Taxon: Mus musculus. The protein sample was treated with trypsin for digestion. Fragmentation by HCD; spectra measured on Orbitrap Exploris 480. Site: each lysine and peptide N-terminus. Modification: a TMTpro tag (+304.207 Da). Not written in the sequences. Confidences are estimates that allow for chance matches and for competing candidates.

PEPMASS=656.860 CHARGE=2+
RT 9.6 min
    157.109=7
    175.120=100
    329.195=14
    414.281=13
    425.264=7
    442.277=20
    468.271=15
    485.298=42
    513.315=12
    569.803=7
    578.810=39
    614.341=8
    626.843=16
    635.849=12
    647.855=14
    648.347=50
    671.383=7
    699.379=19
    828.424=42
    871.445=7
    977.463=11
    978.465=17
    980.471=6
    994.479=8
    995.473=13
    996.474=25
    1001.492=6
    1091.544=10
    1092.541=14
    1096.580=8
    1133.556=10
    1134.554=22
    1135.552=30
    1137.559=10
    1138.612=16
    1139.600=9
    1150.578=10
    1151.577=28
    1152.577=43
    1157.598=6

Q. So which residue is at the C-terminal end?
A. Arginine, symbol R.

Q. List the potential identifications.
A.
- HAGEEPGRR 95%

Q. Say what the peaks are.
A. 175.12 = y1, 485.30 = y4, 614.34 = y5, 871.45 = y8, 442.28 = b1, 513.32 = b2, 699.38 = b4, 828.42 = b5, 569.80 = b8^2, 157.11 = y1-H2O, 468.27 = y4-NH3, 414.28 = a1, 671.38 = a4, 647.86 = p-H2O^2, 648.35 = p-NH3^2

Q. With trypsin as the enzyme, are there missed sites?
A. 1; cleavage was missed after R8.

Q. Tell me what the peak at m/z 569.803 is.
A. The peak at m/z 569.803 is the ion b8^2, which here means the first 8 residues (HAGEEPGR), charge 2+.

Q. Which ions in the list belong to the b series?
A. b1, b2, b4, b5 and b8.